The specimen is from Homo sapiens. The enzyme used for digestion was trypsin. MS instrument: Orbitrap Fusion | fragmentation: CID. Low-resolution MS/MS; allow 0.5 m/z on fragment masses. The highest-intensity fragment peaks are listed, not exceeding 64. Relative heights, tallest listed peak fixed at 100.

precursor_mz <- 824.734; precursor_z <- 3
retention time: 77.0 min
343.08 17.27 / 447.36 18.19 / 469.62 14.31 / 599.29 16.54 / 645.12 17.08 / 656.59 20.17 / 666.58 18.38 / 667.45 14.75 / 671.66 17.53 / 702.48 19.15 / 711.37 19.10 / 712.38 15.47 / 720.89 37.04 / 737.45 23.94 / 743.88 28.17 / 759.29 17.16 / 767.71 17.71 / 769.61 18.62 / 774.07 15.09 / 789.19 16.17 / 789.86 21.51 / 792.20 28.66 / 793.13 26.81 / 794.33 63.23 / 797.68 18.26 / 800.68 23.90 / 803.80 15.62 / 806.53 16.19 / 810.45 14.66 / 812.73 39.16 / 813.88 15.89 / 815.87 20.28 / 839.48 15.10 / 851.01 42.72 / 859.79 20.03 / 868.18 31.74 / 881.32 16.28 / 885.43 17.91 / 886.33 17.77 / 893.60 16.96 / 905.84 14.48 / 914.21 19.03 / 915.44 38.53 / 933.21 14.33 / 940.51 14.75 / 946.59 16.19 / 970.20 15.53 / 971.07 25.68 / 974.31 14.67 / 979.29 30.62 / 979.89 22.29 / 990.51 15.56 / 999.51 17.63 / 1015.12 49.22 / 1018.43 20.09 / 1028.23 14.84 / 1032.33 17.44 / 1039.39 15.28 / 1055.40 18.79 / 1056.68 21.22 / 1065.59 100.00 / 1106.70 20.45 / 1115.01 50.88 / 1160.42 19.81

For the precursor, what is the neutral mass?
Multiplying (m/z − 1.00728) by 3 gives a neutral mass of 2471.180 Da.

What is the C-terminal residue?
Lysine, K.

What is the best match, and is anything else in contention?
* DQVTAQEIFQDNHEDGPTAK[TMT6plex] - secure

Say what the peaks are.
y2 447.36; y5 702.48; y7 946.59; y11++ 720.89; y12++ 794.33; y13++ 851.01; y14++ 915.44; y15++ 979.29; y16++ 1015.12; y17++ 1065.59; y18++ 1115.01; b3 343.08; b8 885.43; b9 1032.33; b10 1160.42

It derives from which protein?
X-ray repair cross-complementing protein 5 (XRCC5, P13010), residues 546 to 565.